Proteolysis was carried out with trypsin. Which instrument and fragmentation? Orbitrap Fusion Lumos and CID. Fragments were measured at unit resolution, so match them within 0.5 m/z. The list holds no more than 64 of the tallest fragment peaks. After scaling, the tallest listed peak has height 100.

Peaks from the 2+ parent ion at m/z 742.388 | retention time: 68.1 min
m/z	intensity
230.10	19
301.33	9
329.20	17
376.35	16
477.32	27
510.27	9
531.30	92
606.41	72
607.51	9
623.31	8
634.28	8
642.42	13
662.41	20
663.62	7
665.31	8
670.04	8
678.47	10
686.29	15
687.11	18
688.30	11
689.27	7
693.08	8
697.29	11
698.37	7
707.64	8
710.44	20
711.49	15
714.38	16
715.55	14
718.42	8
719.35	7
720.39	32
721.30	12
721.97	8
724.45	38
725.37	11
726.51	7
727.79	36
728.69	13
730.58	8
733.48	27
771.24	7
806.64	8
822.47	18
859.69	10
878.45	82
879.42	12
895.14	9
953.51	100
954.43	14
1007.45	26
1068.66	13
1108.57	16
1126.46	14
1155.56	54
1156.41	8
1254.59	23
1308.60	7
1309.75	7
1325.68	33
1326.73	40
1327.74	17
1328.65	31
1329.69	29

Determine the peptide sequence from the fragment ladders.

The precursor sits at m/z 742.388 with charge 2+, so the neutral mass is 1482.761 Da.

y series | from C-terminus | start H2O + H+ (19.018):
y1 376.35: +357.33 = K(+229.16)
y2 477.32: +100.97 = T
y3 606.41: +129.09 = E
y5 822.47: +216.06 = tentatively D + T, or E + S, order unknown
y6 953.51: +131.04 = M
y7 1068.66: +115.15 = D
y8 1155.56: +86.90 = S
The whole peptide (MH+) lies 328.21 above the last y ion, matching V with the terminal +229.16

b series from the N-terminal end, starting value H+ (1.007):
b1 329.20: +328.19 = V with the terminal +229.16
b3 531.30: +202.10 = tentatively A + M, or D + S, or T + T, order unknown
b4 662.41: +131.11 = M
b6 878.45: +216.04 = tentatively D + T, or E + S, order unknown
b7 1007.45: +129.00 = E
b8 1108.57: +101.12 = T
Taking water and the last b ion from MH+ leaves 357.19 = K(+229.16)

From these steps alone: (tmt)-VSDM<216.04>ETK(tmt).

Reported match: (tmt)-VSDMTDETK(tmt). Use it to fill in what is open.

- TD: calculated 216.075, observed 216.04
Whole peptide: calculated 1482.764 Da, measured 1482.761.

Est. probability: 99%
Marked peaks:
376.35 → y1
477.32 → y2
606.41 → y3
822.47 → y5
953.51 → y6
1068.66 → y7
1155.56 → y8
329.20 → b1
531.30 → b3
662.41 → b4
878.45 → b6
1007.45 → b7
1108.57 → b8
301.33 → a1
634.28 → a4
733.48 → p-H2O++
607.51 → y3 13C
879.42 → b6 13C
954.43 → y6 13C
1156.41 → y8 13C